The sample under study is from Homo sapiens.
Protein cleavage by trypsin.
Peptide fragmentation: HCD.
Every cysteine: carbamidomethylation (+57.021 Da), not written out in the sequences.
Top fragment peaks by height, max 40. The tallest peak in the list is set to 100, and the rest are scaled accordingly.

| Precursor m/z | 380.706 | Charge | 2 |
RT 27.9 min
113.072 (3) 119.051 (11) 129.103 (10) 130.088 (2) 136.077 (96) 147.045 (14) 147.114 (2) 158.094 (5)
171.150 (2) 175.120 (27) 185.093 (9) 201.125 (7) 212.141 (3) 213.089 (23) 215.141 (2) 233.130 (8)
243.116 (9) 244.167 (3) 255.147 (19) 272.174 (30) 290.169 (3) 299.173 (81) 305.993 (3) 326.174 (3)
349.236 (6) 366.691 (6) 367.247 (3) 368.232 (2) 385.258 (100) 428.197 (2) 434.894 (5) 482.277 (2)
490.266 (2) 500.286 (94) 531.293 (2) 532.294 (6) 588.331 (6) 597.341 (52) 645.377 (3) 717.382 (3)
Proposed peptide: YPDLPR (0.95)
Modified residues: none
Chemical formula: C35H53N9O10
Theoretical neutral mass: 759.3915 Da
Explained intensity: 84%
Backbone bonds with an ion: 5 of 5
Neutral mass: 759.397 Da
Order not fixed by the main ion series: none
Assignments:
136.077: imm(Y)
158.094: y1-NH3
175.120: y1
185.093: int. PD-CO
213.089: int. PD
233.130: a2
243.116: b2-H2O
255.147: y2-NH3
272.174: y2
290.169: y5-H2O(2+)
299.173: y5(2+)
326.174: int. PDL
367.247: y3-H2O
368.232: y3-NH3
385.258: y3
482.277: y4-H2O
500.286: y4
597.341: y5